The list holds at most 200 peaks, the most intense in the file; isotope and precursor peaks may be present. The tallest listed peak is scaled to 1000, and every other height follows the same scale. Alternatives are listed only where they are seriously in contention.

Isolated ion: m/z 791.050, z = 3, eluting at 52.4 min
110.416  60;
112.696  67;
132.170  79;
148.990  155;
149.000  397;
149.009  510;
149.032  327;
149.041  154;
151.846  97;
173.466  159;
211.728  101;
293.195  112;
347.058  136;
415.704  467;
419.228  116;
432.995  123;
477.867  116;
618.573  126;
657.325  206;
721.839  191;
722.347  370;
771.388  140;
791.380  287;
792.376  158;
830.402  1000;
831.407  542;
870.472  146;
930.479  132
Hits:
1. KKGQEADLEAGGEEVPEANGSAGK: low
Measured neutral mass: 2370.128 Da
Explained peaks:
y5 419.228
y9 830.402
y9^2+ 415.704
b8 870.472
b13^2+ 657.325
b14^2+ +E 721.839
b15^2+ +V 771.388
y9 iso1 831.407

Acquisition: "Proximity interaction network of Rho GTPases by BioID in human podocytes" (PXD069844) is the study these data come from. The specimen is from Homo sapiens. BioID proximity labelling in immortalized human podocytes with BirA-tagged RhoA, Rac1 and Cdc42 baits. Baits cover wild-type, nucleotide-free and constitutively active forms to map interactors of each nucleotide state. Conditions of this sample: material: immortalized podocytes, streptavidin pulldown. Proteins were digested with trypsin. Analysis was carried out on Orbitrap Fusion.